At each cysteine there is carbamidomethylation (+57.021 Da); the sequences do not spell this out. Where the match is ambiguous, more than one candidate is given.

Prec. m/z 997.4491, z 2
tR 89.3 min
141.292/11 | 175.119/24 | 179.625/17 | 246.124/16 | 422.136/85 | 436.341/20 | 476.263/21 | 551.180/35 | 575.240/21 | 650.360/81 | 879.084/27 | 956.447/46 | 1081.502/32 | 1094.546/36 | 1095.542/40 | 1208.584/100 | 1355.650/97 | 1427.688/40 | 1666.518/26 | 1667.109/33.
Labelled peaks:
175.119  y1
422.136  b3-17
551.180  b4-17
575.240  b5-64
650.360  y5
1094.546  y9
1095.542  y9 M+1
1208.584  y10
1355.650  y11
Likeliest peptide: QYM[Oxidation]EAFNSELDAFKER (confidence 0.90)
Modified residues: oxidation on M3
Molecular formula: C87H128N22O30S
Theoretical neutral mass: 1992.8887 Da
Precursor error: -2.6 ppm
Intensity explained: 64%
Measured neutral mass: 1992.884 Da
Order taken from the database: Q1-A5, S8-D11, A12-E15

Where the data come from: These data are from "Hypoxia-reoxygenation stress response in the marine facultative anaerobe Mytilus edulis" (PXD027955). The sample was prepared from Mytilus edulis. Conditions of this sample: material: digestive gland mitochondria; extract: phosphoprotein enrichment; treatment: normoxic control. Proteins were cut into peptides with trypsin. The instrument in this experiment was Q Exactive.